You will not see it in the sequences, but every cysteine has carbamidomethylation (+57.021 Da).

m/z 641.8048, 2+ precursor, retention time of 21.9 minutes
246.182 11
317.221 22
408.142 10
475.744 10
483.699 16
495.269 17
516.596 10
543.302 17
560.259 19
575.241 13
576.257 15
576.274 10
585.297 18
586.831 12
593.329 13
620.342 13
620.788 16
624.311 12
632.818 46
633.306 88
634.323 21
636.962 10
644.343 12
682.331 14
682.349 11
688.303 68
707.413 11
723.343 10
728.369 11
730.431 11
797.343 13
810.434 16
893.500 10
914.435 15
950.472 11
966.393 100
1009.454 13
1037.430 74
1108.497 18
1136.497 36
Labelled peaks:
- y2 +VK, 246.18
- y3 +A, 317.22
- b5, 688.30
- b7 +YD, 966.39
- b7(2+), 483.70
- b8 +A, 1037.43
- b9 +V, 1136.50
- y9-H2O, 1108.50
- int(EYD), 408.14
Top hit: RDWTEYDAVK - 90%
Modified residues: none
Elemental formula: C57H83N15O19
Monoisotopic mass: 1281.5990 Da
Precursor mass error: -3.1 ppm
Explained intensity: 40%
Cleavages seen: 4 of 9
Neutral mass: 1281.595 Da
Residues the ladder does not order: R1-E5, Y6-D7

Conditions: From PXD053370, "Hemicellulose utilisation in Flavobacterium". Sample from Flavobacterium sp. F52. Experimental condition: material: whole cells; medium: minimal A medium with glucose. Digestion enzyme: trypsin. Which instrument? Orbitrap Fusion.